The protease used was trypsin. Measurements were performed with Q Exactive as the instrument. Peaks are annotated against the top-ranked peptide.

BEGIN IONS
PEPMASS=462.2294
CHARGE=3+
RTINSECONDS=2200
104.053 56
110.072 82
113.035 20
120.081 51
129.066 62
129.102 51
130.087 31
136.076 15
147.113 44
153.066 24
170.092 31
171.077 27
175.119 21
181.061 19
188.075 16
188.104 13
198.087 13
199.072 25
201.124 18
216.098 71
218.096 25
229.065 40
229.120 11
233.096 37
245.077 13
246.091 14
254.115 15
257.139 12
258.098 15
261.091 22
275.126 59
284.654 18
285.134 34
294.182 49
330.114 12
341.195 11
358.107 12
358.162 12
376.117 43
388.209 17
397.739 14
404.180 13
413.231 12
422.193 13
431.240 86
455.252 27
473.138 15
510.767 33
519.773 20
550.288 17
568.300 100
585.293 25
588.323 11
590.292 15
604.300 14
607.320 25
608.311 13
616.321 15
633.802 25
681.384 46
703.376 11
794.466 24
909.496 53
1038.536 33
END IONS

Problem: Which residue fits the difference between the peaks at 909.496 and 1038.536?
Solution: They sit 129.040 apart, and that matches glutamate (E) (residue mass 129.043).

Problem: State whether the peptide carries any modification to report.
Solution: No, there is none to report.

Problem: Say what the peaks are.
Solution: 147.113 -> y1 +K, 294.182 -> y2 +F, 431.240 -> y3 +H, 568.300 -> y4 +H, 284.654 -> y4^2, 681.384 -> y5 +I, 341.195 -> y5^2, 794.466 -> y6 +L, 397.739 -> y6^2, 909.496 -> y7 +D, 455.252 -> y7^2, 1038.536 -> y8 +E, 519.773 -> y8^2, 585.293 -> y9^2 +M, 216.098 -> b2 +TN, 129.102 -> y1-18, 130.087 -> y1-17, 413.231 -> y3-18, 550.288 -> y4-18, 510.767 -> y8-18^2, 633.802 -> y10-17^2, 198.087 -> b2-18, 199.072 -> b2-17, 330.114 -> b3-17, 188.104 -> a2, 201.124 -> internal DL-28, 218.096 -> internal NM-28, 229.120 -> internal DL, 233.096 -> internal ME-28, 245.077 -> internal ED, 246.091 -> internal NM, 257.139 -> internal HF-28, 261.091 -> internal ME, 275.126 -> internal HH, 285.134 -> internal HF, 358.107 -> internal MED-18, 358.162 -> internal EDL, 376.117 -> internal MED, 388.209 -> internal IHH, 422.193 -> internal HHF, 104.053 -> Imm-M, 110.072 -> Imm-H, 120.081 -> Imm-F

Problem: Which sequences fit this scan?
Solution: TNMEDLIHHFK
P(correct): 99%
Alternative assignments: none close

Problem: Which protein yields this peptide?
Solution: NADH-quinone oxidoreductase subunit D (nuoD, A0A0J5ZIK1, Burkholderia cepacia), residues 327 to 337 (not unique: other genes encoding it, 1).

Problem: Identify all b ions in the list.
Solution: b2.